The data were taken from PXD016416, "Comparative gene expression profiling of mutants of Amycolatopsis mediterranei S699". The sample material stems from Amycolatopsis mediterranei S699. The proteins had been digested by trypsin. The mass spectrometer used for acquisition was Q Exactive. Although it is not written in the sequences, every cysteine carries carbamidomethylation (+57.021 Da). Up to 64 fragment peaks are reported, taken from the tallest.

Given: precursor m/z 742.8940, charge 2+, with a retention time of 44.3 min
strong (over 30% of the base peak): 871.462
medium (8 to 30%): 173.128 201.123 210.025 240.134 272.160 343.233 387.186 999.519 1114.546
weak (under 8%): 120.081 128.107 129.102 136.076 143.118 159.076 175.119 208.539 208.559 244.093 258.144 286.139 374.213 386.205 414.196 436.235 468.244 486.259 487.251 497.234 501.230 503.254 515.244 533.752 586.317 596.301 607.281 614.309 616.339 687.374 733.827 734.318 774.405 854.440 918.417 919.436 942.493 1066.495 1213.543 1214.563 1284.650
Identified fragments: internal TG 159.076; a2 173.128; y1 175.119; b2 201.123; b3-18 240.134; internal DGA 244.093; b3 258.144; internal TGL 272.160; internal GLD 286.139; y3 374.213; internal TGLD 387.186; y8^2+ 436.235; b5-18 468.244; b5 486.259; y4 503.254; a7 586.317; b7-18 596.301; b7 614.309; y5 616.339; y6 687.374; y7 774.405; y8-17 854.440; y8 871.462; y9 942.493; y10 999.519; y11 1114.546; y13 1284.650
Sequence: VTGLDGAPSALEQAR (0.90)
Precursor error: +7.0 ppm; Intensity explained: 76%; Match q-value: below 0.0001; Protein's organism: Amycolatopsis mediterranei; Stretches of unproven order: V1-T2, Q13-A14